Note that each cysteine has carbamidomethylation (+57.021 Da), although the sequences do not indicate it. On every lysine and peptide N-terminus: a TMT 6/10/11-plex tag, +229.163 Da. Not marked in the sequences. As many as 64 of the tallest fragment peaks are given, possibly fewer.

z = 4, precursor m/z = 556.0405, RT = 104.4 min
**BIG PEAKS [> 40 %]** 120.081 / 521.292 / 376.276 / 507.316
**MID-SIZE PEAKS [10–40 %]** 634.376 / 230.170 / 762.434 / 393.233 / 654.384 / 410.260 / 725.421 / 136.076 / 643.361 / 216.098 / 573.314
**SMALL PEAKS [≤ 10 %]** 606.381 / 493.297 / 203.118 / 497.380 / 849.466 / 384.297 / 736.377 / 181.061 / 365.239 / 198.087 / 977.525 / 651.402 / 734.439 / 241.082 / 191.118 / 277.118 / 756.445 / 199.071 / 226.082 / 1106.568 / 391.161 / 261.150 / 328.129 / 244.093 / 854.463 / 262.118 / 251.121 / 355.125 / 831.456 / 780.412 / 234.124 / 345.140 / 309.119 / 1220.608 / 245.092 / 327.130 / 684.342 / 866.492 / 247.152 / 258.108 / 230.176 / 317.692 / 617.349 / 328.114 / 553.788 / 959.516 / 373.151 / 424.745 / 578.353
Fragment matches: immonium F = 120.081; b2 = 521.292; y1 = 376.276; y2 = 507.316; b3 = 634.376; intact tag = 230.170; b4 = 762.434; b1 = 393.233; y3 = 654.384; y4 = 725.421; immonium Y = 136.076; QS internal = 216.098; a3 = 606.381; a2 = 493.297; b5 = 849.466; a1 = 365.239; QS-H2O internal = 198.087; b6 = 977.525; a4 = 734.439; FE internal = 277.118; EN-H2O internal = 226.082; b7 = 1106.568; ENF internal = 391.161; EN internal = 244.093; y5 = 854.463; NF internal = 262.118; b5-H2O = 831.456; NF-CO internal = 234.124; SQE internal = 345.140; b8 = 1220.608; SQE-H2O internal = 327.130; QE internal = 258.108; b3-NH3 = 617.349; b6-H2O = 959.516; ENF-H2O internal = 373.151
Proposed peptides:
- YQLQSQENFEAFMK [0.99]
Modifications: only the fixed ones
Formula: C95[13C]8H155N21[15N]2O29S
Calculated monoisotopic mass: 2220.1291 Da
Precursor mass error: +1.7 ppm
Backbone bonds with an ion: 13 of 13
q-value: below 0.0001
Protein: Fatty acid-binding protein, liver (FABP1, P07148)
Order not fixed by the main ion series: none

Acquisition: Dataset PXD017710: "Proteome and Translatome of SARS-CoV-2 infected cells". The sample was sourced from Homo sapiens. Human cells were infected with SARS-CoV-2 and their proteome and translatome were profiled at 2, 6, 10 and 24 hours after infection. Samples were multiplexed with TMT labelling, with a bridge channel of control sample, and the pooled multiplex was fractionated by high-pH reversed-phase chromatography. Sample conditions: run type: fraction series; material: cells; fraction: 4. The digesting enzyme was trypsin. The instrument was Q Exactive HF, and the fragmentation method was HCD.